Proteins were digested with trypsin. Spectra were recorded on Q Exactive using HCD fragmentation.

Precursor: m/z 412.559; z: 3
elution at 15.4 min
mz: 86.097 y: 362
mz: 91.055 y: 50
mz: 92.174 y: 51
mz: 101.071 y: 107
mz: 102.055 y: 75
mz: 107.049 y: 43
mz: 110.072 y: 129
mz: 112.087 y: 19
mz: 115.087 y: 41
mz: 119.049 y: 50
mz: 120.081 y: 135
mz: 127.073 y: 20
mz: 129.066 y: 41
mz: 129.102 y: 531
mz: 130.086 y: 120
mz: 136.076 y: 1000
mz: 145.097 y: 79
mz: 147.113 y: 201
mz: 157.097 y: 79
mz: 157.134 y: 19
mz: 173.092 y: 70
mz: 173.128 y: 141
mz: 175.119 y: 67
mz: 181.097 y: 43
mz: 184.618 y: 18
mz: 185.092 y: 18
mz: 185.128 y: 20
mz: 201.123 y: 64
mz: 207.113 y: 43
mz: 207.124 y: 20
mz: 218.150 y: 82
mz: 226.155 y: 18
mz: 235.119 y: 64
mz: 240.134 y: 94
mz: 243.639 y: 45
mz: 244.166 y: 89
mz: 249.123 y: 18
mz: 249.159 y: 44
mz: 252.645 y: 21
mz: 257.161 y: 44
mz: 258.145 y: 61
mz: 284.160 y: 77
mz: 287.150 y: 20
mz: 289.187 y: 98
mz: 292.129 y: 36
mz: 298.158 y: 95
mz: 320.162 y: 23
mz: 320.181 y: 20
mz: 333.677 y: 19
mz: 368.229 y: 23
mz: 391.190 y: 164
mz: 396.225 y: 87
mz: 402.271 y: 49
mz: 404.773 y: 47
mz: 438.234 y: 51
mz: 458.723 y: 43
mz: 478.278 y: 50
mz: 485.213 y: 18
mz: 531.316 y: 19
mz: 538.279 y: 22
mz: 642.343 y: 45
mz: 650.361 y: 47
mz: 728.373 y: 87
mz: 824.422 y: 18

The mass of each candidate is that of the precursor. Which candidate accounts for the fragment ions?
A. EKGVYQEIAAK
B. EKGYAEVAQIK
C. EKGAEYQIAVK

EKGVYQEIAAK, labeled A. b and y ions matched to peaks: 7 for A, 2 for B and 2 for C.

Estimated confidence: 99%
Ions assigned: {"imm. Y": 136.076, "y_1-H2O": 129.102, "imm. L/I": 86.097, "y_1": 147.113, "y_1-NH3": 130.086, "imm. Q": 101.071, "y_3": 289.187, "b_2-H2O": 240.134, "b_4-H2O": 396.225, "y_2": 218.150, "int GV": 157.097, "y_3^2": 145.097, "a_1": 102.055, "y_2-NH3": 201.123, "b_2": 258.145, "y_4": 402.271, "y_6-NH3": 642.343, "int YQ": 292.129, "int GVY": 320.162, "int IA": 185.128, "int IA-CO": 157.134, "y_5": 531.316}